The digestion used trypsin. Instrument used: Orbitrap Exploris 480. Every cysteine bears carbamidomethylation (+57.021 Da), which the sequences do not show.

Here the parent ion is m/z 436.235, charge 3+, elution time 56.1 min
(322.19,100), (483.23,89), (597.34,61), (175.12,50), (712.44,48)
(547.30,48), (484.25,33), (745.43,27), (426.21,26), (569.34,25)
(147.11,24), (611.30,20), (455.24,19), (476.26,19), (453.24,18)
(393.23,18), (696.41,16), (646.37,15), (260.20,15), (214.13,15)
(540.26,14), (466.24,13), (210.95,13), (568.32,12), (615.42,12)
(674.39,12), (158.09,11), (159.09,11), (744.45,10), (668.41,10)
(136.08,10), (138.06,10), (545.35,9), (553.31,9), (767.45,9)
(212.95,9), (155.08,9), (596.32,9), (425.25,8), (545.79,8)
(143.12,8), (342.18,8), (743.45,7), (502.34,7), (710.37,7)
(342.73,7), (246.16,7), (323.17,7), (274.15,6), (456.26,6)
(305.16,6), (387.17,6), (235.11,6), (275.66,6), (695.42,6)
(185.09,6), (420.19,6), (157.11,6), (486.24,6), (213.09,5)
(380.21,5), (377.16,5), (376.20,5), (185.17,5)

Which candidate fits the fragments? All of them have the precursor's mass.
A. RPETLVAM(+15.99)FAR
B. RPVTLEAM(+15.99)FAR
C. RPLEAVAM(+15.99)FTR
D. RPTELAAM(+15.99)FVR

Answer: A

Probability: 99%
Assigned peaks: y1-18 (157.11); y1-17 (158.09); y1 (175.12); y2 (246.16); y3-17 (376.20); y3 (393.23); a4 (456.26); b4-18 (466.24); y4-64 (476.26); b4 (484.25); y4 (540.26); y5-64 (547.30); a5 (569.34); b5 (597.34); y5 (611.30); y6-64 (646.37); a6 (668.41); b6 (696.41); y6 (710.37); b7 (767.45)